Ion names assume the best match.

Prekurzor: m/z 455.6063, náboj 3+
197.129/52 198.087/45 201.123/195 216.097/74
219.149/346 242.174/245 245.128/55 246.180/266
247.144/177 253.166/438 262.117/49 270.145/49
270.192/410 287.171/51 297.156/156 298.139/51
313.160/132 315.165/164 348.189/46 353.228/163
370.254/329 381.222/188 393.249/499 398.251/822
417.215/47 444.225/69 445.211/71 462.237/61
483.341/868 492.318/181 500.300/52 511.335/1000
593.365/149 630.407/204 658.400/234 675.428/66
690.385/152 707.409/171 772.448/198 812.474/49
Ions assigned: 246.180 y2 | 393.249 y3 | 197.129 y3(2+) | 492.318 y4 | 593.365 y5 | 707.409 y6 | 270.192 b2 | 398.251 b3 | 511.335 b4 | 658.400 b5 | 772.448 b6 | 690.385 y6-17 | 253.166 b2-17 | 381.222 b3-17 | 370.254 a3 | 483.341 a4 | 630.407 a5 | 198.087 internal NT-18 | 201.123 internal TV | 216.097 internal NT | 219.149 internal VF-28 | 247.144 internal VF | 262.117 internal FN | 297.156 internal NTV-18 | 315.165 internal NTV | 348.189 internal TVF | 462.237 internal FNTV
Assignment: LRQIFNTVFVK
Confidence: high
Runners-up: -
PTMs: none
Precursor error: -0.4 ppm
Share of listed intensity explained: 87%
Backbone bonds with an ion: 8 of 10
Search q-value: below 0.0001
Measured neutral mass: 1363.797 Da

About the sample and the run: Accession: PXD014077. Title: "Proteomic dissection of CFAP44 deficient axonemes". Source species: Leishmania mexicana MHOM/GT/2001/U1103. The digesting enzyme was trypsin. MS2 spectra: HCD, acquired on Q Exactive.